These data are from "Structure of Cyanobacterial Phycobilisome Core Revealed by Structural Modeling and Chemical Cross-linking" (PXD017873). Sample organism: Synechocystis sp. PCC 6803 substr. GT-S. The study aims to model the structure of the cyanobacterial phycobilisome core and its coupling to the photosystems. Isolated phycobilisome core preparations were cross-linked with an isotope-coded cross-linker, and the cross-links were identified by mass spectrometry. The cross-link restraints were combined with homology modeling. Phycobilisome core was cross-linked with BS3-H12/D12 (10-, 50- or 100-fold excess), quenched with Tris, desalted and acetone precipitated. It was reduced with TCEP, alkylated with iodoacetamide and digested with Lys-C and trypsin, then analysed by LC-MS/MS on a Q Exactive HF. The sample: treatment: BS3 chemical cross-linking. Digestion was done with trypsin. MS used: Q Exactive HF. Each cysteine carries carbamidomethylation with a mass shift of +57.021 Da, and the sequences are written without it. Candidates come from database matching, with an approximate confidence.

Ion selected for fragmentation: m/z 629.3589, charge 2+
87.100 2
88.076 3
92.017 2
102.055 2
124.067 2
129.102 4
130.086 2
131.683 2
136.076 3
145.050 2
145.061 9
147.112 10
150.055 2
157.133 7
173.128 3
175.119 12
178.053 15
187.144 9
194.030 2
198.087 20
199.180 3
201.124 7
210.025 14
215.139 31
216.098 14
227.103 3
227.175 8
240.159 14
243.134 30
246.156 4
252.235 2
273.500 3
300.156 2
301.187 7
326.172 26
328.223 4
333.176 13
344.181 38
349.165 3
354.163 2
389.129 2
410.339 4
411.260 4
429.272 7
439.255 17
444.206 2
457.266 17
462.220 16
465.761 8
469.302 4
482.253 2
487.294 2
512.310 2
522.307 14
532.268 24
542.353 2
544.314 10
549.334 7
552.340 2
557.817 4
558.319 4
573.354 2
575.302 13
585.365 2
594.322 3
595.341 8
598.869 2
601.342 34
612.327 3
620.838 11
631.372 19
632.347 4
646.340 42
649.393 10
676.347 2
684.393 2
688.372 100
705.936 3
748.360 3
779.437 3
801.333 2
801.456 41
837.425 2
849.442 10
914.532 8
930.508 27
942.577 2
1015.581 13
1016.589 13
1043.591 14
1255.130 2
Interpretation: LETLISGGGALAR (confidence 99%)
Molecular formula: C54H96N16O18; Calculated mass: 1256.7089 Da; Precursor mass error: -4.5 ppm; Intensity explained: 49%; Backbone bonds with an ion: 9 of 12; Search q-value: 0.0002; Source protein: Long-chain-fatty-acid CoA ligase (slr1609, P73004); Protein's organism: Synechocystis sp.; Observed mass: 1256.703 Da; Stretches of unproven order: L1-E2, G9-L11
Peak annotations: 175.119 y1, 246.156 y2, 487.294 y5, 544.314 y6, 601.342 y7, 688.372 y8, 801.456 y9, 914.532 y10, 1015.581 y11, 243.134 b2, 344.181 b3, 457.266 b4, 326.172 b3-H2O, 439.255 b4-H2O, 552.340 b5-H2O, 215.139 a2, 429.272 a4, 145.061 SG internal, 173.128 IS-CO internal, 199.180 LI-CO internal, 201.124 IS internal, 227.175 LI internal, 328.223 TLI internal, 102.055 immonium E, 1016.589 y11 M+1